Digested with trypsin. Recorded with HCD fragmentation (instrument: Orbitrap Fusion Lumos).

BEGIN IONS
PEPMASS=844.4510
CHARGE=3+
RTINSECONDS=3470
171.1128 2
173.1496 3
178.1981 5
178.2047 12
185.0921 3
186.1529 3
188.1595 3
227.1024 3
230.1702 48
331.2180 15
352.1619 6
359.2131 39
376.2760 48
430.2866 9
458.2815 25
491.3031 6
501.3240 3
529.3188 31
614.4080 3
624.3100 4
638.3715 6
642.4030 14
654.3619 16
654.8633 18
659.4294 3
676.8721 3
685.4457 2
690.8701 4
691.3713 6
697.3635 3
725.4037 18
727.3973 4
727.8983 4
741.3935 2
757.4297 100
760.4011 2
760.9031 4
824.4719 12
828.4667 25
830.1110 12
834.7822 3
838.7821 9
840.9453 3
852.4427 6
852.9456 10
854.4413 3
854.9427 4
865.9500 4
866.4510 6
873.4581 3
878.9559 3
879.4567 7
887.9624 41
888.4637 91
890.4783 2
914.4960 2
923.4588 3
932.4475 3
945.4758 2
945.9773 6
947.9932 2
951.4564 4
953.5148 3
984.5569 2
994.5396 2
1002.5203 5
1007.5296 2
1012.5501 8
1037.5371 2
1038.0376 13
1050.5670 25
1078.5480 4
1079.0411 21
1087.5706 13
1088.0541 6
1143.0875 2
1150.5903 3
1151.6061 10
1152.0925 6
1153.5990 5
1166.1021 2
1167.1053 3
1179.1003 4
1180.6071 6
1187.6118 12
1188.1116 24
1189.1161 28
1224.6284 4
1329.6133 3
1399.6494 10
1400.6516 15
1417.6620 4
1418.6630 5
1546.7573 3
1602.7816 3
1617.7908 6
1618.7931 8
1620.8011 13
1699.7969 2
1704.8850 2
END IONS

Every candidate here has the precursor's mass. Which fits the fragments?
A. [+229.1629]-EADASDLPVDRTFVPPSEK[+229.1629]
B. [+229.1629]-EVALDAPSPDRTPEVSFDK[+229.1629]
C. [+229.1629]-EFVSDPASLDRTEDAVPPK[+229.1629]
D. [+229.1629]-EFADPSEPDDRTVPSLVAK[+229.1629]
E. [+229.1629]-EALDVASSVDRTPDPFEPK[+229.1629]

B; [+229.1629]-EVALDAPSPDRTPEVSFDK[+229.1629]. b and y ions that find a matching peak: 4 for A, 26 for B, 4 for C, 4 for D and 8 for E.

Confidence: 0.99
Peaks accounted for: int VA = 171.1128, int PS = 185.0921, int PE = 227.1024, cleaved tag = 230.1702, a1 = 331.2180, b1 = 359.2131, y1 = 376.2760, a2 = 430.2866, b2 = 458.2815, y2 = 491.3031, a3 = 501.3240, b3 = 529.3188, a4 = 614.4080, y3 = 638.3715, b4 = 642.4030, y9(2+) = 654.3619, y9(2+)+i = 654.8633, b11(2+) = 690.8701, b11(2+)+i = 691.3713, y4 = 725.4037, b12(2+) = 741.3935, b5 = 757.4297, y11(2+) = 760.4011, y5 = 824.4719, b6 = 828.4667, precursor-17(3+) = 838.7821, y13(2+) = 852.4427, y13(2+)+i = 852.9456, b14(2+) = 854.4413, b14(2+)+i = 854.9427, y14-18(2+) = 878.9559, y14-17(2+) = 879.4567, y14(2+) = 887.9624, y15(2+) = 945.4758, y6 = 953.5148, a8 = 984.5569, b8-18 = 994.5396, b8 = 1012.5501, y17(2+) = 1037.5371, y7 = 1050.5670, b18(2+) = 1078.5480, y8 = 1151.6061, b10 = 1224.6284